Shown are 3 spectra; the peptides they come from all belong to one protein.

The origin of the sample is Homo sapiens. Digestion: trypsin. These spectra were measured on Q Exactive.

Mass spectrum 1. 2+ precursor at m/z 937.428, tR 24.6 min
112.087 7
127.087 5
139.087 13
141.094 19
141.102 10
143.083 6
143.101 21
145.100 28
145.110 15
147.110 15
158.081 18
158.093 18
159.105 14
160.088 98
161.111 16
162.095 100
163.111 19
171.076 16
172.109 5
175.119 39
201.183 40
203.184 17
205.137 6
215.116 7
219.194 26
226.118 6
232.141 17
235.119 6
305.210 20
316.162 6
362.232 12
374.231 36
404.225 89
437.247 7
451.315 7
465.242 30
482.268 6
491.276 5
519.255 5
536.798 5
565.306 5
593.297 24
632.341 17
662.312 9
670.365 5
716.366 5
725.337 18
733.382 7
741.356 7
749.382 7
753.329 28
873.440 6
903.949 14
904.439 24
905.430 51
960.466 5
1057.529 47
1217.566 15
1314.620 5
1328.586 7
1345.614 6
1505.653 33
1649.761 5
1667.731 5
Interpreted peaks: y1 = 175.119, y2 = 232.141, y4 = 404.225, y5 = 519.255, y6 = 632.341, y7 = 733.382, b1 = 465.242, b2 = 593.297, b3 = 753.329, y1-NH3 = 158.093, y2-NH3 = 215.116, y3-NH3 = 316.162, y7-NH3 = 716.366, y9-CH4SO = 873.440, y11-CH4SO = 1057.529, y12-CH4SO = 1217.566, y13-CH4SO = 1345.614, a1 = 437.247, a2 = 565.306, a3 = 725.337, prec-CH4SO^2 = 905.430, immonium R-NH3 = 112.087, cleaved tag = 305.210
Candidate sequences:
1. (itraq8)-C(cam)QC(cam)PSGM(ox)TLDATGR | confident

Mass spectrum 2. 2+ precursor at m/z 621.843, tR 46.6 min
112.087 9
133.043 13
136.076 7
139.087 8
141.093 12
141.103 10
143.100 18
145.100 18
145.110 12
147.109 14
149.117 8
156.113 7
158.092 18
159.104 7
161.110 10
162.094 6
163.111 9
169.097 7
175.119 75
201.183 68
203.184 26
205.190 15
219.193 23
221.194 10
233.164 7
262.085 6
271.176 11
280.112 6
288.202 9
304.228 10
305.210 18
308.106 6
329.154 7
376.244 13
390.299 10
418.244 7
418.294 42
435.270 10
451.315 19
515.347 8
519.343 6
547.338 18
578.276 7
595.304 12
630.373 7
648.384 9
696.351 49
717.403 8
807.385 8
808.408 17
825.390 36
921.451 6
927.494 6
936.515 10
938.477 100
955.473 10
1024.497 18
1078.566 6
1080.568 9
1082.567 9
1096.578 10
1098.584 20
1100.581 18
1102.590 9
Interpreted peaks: y1 = 175.119, y2 = 288.202, y3 = 435.270, y4 = 595.304, y5 = 696.351, y6 = 825.390, b1 = 418.294, b2 = 547.338, b3 = 648.384, b4 = 808.408, b5 = 955.473, y1-NH3 = 158.092, y2-NH3 = 271.176, y3-NH3 = 418.244, y4-NH3 = 578.276, y6-H2O = 807.385, b3-H2O = 630.373, a1 = 390.299, a2 = 519.343, a5 = 927.494, immonium R-NH3 = 112.087, immonium C(cam) = 133.043, cleaved tag = 305.210
Candidate sequences:
1. (itraq8)-LETC(cam)FLR | confident

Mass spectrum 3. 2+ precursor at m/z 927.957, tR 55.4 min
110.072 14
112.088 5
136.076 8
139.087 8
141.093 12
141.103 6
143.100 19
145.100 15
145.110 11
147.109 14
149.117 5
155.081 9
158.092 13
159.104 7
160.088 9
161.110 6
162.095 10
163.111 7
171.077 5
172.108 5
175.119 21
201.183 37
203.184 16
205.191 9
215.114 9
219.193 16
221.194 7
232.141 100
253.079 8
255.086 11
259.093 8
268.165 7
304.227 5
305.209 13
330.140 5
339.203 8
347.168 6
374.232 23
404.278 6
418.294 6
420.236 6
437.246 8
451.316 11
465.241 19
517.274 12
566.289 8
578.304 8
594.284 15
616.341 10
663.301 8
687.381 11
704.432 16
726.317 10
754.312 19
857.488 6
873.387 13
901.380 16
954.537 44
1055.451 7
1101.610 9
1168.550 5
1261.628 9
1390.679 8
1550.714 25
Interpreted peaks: y1 = 175.119, y2 = 232.141, y3 = 347.168, y5 = 517.274, y6 = 616.341, y7 = 687.381, y9 = 857.488, y10 = 954.537, y11 = 1101.610, y12 = 1261.628, y13 = 1390.679, b1 = 465.241, b2 = 594.284, b3 = 754.312, b4 = 901.380, b6 = 1055.451, b7 = 1168.550, y1-NH3 = 158.092, y2-NH3 = 215.114, y3-NH3 = 330.140, y9-H2O^2 = 420.236, a1 = 437.246, a2 = 566.289, a3 = 726.317, a4 = 873.387, int. PG = 155.081, int. PGL = 268.165, int. PGLA = 339.203, immonium R-NH3 = 112.088
Candidate sequences:
1. (itraq8)-C(cam)EC(cam)FPGLAVGLDGR | confident

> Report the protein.
Fibrillin-1 (FBN1, P35555).